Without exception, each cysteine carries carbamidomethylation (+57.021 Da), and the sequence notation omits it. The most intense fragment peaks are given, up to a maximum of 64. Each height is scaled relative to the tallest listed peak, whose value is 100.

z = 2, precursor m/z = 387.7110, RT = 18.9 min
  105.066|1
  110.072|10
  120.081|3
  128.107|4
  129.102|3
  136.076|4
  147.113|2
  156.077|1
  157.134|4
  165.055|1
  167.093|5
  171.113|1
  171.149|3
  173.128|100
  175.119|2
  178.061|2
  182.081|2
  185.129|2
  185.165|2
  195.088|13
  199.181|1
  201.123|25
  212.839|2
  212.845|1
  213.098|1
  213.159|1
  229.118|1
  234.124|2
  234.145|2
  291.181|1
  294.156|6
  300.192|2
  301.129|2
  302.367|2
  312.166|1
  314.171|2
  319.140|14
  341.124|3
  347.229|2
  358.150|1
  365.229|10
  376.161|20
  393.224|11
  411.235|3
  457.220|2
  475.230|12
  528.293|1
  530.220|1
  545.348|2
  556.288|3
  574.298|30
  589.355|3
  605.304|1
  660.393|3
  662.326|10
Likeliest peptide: SIVVGHY, probability 98%
PTMs: none
Formula: C36H55N9O10
Theoretical neutral mass: 773.4072 Da
Mass error: +0.3 ppm
Intensity explained: 75%
Specificity: one end was not made by the enzyme
Labelled peaks: 110.07 (imm(H)) | 136.08 (imm(Y)) | 167.09 (internal GH-28) | 173.13 (a_2) | 182.08 (y_1) | 185.17 (internal IV-28) | 195.09 (internal GH) | 201.12 (b_2) | 213.16 (internal IV) | 294.16 (internal VGH) | 300.19 (b_3) | 301.13 (y_2-18) | 319.14 (y_2) | 358.15 (y_3-18) | 376.16 (y_3) | 393.22 (internal VVGH) | 457.22 (y_4-18) | 475.23 (y_4) | 574.30 (y_5)

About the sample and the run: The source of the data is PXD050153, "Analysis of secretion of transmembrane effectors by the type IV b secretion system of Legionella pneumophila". Organism: Legionella pneumophila. Digested with trypsin. The fragmentation method was HCD, and the measurements were made on Q Exactive.